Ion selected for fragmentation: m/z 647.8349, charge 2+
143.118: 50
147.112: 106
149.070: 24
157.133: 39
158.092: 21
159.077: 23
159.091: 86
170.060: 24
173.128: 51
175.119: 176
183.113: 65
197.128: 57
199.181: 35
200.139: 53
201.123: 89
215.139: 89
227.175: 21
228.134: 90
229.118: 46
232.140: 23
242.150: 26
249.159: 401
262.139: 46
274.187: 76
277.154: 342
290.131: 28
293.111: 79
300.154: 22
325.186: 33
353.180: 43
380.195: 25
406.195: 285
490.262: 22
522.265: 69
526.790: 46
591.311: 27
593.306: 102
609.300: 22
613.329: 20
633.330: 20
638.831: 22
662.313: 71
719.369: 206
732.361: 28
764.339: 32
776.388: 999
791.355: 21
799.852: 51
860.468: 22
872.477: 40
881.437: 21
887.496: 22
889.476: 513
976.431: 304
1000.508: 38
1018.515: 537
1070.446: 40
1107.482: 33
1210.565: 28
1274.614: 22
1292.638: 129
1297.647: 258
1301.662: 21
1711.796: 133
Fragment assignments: 175.119 (y1 +R), 274.187 (y2 +V), 490.262 (y4 +SE), 591.311 (y5 +T), 719.369 (y7 +AG), 776.388 (y8 +G), 889.476 (y9 +I), 1018.515 (y10 +E), 277.154 (b2 +LY), 406.195 (b3 +E), 158.092 (y1-NH3), 1000.508 (y10-H2O), 249.159 (a2), 638.831 (precursor-H2O++), 159.077 (internal GT), 201.123 (internal EV-CO), 229.118 (internal EV), 242.150 (internal IGA), 293.111 (internal YE), 300.154 (internal EIG)
Likeliest peptide: LYEIGAGTSEVR
Assignment confidence: 0.99
Theoretical neutral mass: 1293.6565 Da
Precursor error: -1.0 ppm
Intensity explained: 61%
Bond coverage: 8 of 11
Organism: Homo sapiens

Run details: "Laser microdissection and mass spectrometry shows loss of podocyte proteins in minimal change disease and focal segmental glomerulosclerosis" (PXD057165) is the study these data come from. Origin (species): Homo sapiens. Recorded for this sample: material: kidney glomeruli (laser-microdissected, FFPE biopsy); clinical group: membranous nephropathy. Proteolytic enzyme: trypsin. Data acquired on Q Exactive.